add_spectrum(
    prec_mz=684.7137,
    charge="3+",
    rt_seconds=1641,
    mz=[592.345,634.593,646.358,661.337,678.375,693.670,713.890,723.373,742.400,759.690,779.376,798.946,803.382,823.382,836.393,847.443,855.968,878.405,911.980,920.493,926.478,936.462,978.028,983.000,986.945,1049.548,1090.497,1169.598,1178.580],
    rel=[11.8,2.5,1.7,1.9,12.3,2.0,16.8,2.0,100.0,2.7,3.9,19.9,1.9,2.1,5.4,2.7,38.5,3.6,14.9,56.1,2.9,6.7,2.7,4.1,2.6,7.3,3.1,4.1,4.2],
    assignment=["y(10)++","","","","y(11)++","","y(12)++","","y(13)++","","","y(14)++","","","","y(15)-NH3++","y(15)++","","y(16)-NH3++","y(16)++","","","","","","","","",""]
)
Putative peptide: VLENLGAD[Carbamidomethyl]PSNIRTQVIR
Assignment confidence: low, 40%

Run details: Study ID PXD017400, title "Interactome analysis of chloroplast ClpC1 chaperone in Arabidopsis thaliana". The sample under study is from Arabidopsis thaliana. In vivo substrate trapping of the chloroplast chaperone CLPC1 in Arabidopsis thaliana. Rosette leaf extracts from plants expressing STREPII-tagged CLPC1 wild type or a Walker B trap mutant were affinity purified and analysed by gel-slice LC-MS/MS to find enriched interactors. Conditions of this sample: material: rosette leaf, StrepTactin affinity eluate. Digested with trypsin. Acquisition was done on Q Exactive.